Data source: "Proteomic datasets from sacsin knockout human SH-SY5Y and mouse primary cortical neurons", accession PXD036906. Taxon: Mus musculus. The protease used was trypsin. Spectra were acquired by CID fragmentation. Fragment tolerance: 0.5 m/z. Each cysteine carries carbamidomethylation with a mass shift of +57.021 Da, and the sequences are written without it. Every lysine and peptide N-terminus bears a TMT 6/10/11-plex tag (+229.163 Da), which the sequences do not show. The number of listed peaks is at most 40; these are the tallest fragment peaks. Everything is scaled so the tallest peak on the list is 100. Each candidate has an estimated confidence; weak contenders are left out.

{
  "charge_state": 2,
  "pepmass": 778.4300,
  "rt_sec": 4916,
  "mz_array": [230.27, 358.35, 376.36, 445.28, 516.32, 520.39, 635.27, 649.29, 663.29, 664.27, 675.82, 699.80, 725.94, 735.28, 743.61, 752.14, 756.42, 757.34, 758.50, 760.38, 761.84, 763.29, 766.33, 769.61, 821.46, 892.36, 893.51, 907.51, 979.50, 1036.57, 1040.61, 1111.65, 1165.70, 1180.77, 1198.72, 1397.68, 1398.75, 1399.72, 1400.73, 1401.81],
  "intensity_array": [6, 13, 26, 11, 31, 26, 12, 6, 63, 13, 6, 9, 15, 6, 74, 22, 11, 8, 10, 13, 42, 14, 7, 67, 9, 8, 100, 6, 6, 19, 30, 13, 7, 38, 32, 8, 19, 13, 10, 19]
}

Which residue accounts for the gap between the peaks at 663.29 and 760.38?
Delta = 97.09; match: proline (P) (residue mass 97.05).

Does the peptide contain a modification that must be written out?
None.

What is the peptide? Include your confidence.
QSAFPFESGK
Certainty: very strong, 99%

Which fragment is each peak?
- y1 +K, 376.36
- y3 +SG, 520.39
- y4 +E, 649.29
- y6 +PF, 893.51
- y7 +F, 1040.61
- y8 +A, 1111.65
- y9 +S, 1198.72
- b2 +QS, 445.28
- b3 +A, 516.32
- b4 +F, 663.29
- b5 +P, 760.38
- b6 +F, 907.51
- b7 +E, 1036.57
- b9 +SG, 1180.77
- a4, 635.27
- b1 or y1-H2O, 358.35
- parent-H2O^2, 769.61
- b4 isotope, 664.27

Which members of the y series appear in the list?
y1, y3, y4, y6, y7, y8 and y9.